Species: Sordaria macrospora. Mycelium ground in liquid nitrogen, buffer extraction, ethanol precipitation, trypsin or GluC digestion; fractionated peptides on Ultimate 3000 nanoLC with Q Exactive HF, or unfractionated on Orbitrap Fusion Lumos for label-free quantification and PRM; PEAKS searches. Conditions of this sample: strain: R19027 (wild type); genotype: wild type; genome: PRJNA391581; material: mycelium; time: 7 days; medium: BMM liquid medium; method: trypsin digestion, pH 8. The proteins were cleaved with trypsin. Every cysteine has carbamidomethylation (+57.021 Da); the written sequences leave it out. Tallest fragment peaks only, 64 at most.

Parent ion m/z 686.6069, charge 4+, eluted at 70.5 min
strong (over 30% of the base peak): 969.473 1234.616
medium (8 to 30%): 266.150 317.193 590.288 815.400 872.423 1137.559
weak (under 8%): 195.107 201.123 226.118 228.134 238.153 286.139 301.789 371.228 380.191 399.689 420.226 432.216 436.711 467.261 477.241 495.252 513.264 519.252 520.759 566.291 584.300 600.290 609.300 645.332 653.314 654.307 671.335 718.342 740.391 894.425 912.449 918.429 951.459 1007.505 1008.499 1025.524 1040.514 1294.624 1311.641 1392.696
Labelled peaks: y3 = 317.19 | y4 = 432.22 | y5 = 519.25 | y6 = 590.29 | y7 = 718.34 | y8 = 815.40 | y9 = 872.42 | y9 2+ = 436.71 | y10 = 969.47 | y11 = 1040.51 | y11 2+ = 520.76 | y12 = 1137.56 | y13 = 1234.62 | b3 = 286.14 | b5 = 513.26 | b6 = 600.29 | b7 = 671.34 | b10 = 912.45 | b11 = 1025.52 | b15 = 1311.64 | y8-NH3 2+ = 399.69 | y10-H2O = 951.46 | y13-NH3 2+ = 609.30 | b5-H2O = 495.25 | b7-H2O = 653.31 | b7-NH3 = 654.31 | b10-H2O = 894.43 | b11-H2O = 1007.51 | b11-NH3 = 1008.50 | b15-NH3 = 1294.62 | b16-H2O = 1392.70 | SI internal = 201.12 | PQ internal = 226.12 | LN internal = 228.13 | PPA internal = 266.15 | PGPQ internal = 380.19 | PPAPG internal = 420.23
Top candidate: GLDLNSAGPSIGTAGVVPPAPGPQASDAAR, 0.99
PTMs: none; Elemental formula: C117H191N35O41; Monoisotopic mass: 2742.3937 Da; Explained intensity: 94%; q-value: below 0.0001; Source protein: Ysc84 actin-binding domain-containing protein (SMACR_08560, A0A8S9A4L9); Protein positions: 607-636; Stretches of unproven order: G1-D3, L4-N5, G8-S10, G12-G15, A28-R30